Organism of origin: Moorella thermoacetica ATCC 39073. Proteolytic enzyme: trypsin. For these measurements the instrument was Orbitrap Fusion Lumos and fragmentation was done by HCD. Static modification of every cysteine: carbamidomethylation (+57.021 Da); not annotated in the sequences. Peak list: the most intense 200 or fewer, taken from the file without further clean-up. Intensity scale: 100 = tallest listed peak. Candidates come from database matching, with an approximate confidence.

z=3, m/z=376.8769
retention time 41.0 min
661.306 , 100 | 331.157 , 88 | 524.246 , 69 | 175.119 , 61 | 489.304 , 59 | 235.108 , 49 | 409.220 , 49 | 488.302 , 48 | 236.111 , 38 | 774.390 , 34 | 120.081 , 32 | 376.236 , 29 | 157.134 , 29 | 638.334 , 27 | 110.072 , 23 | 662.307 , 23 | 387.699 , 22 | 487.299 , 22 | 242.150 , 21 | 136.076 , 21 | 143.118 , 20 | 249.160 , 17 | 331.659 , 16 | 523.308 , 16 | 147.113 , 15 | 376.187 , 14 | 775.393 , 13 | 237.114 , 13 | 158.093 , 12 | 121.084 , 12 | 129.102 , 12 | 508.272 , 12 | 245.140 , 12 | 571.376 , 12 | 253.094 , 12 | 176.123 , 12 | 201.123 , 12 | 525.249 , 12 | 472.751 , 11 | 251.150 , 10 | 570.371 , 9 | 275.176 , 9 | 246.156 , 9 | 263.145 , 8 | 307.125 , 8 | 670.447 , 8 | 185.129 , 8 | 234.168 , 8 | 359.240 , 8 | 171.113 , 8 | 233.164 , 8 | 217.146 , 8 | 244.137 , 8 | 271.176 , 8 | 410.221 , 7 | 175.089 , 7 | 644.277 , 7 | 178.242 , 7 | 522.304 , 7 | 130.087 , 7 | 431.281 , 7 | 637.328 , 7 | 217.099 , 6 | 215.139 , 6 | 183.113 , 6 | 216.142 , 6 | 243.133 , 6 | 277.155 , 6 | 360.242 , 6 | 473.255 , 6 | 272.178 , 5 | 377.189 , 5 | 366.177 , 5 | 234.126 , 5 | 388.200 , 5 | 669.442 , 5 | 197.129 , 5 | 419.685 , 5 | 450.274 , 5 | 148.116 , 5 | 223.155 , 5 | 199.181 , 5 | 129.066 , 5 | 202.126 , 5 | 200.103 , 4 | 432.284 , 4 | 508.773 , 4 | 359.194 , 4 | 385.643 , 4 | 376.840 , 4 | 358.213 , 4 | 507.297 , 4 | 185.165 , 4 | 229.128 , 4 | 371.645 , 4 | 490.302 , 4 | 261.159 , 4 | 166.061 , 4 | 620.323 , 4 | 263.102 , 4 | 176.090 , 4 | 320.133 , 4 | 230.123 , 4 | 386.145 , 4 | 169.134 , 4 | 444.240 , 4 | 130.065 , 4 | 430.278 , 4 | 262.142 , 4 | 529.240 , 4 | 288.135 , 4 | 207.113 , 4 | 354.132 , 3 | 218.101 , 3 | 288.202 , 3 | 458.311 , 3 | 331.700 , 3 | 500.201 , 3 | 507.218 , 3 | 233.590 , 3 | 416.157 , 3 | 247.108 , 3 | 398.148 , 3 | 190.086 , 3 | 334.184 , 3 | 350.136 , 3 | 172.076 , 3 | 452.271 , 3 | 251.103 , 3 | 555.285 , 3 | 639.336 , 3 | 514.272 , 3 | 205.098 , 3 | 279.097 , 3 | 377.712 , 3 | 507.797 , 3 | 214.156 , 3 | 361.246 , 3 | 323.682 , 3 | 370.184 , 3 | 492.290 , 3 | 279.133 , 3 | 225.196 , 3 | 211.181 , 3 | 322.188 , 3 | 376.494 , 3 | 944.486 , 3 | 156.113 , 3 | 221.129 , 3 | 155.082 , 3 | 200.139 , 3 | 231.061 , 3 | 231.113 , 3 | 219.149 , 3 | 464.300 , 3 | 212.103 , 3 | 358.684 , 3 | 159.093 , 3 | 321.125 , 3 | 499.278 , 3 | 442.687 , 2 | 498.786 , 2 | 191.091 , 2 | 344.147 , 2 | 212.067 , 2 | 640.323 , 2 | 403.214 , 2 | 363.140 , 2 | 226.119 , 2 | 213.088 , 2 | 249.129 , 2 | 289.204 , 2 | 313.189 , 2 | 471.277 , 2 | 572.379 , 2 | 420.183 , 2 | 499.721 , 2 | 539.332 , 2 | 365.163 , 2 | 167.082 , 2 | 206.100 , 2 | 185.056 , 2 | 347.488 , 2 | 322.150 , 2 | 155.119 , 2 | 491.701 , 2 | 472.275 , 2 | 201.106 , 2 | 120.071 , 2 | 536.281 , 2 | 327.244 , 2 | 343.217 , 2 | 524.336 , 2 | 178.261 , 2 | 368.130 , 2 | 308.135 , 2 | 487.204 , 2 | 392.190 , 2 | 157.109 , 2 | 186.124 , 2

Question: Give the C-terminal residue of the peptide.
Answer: Arginine [R].

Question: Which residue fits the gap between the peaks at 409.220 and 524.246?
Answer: Observed 115.026, residue mass 115.027, matched to aspartate (D).

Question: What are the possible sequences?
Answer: LAGLLHDYAR - very high

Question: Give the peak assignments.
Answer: 110.072 (immonium H), 129.066 (int(AG)), 136.076 (immonium Y), 143.118 (int(GL-CO)), 157.109 (y1-H2O), 157.134 (a2), 158.093 (y1-NH3), 171.113 (int(GL)), 175.119 (y1), 176.123 (y1 M+1), 185.129 (b2), 207.113 (int(YA-CO)), 214.156 (a3), 223.155 (int(LH-CO)), 229.128 (y2-NH3), 235.108 (int(YA)), 242.150 (b3), 246.156 (y2), 251.103 (int(DY-CO)), 251.150 (int(LH)), 253.094 (int(HD)), 279.097 (int(DY)), 322.150 (y5-H2O 2+), 331.157 (y5 2+), 331.659 (y5 2+ M+1), 350.136 (int(DYA)), 366.177 (int(LHD)), 387.699 (y6 2+), 388.200 (y6 2+ M+1), 392.190 (y3-NH3), 409.220 (y3), 410.221 (y3 M+1), 416.157 (int(HDY)), 444.240 (y7 2+), 472.751 (y8 2+), 473.255 (y8 2+ M+1), 507.218 (y4-NH3), 508.272 (y9 2+), 508.773 (y9 2+ M+1), 524.246 (y4), 525.249 (y4 M+1), 529.240 (int(LHDY)), 644.277 (y5-NH3), 661.306 (y5), 662.307 (y5 M+1), 774.390 (y6), 775.393 (y6 M+1)

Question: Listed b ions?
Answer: b2 and b3.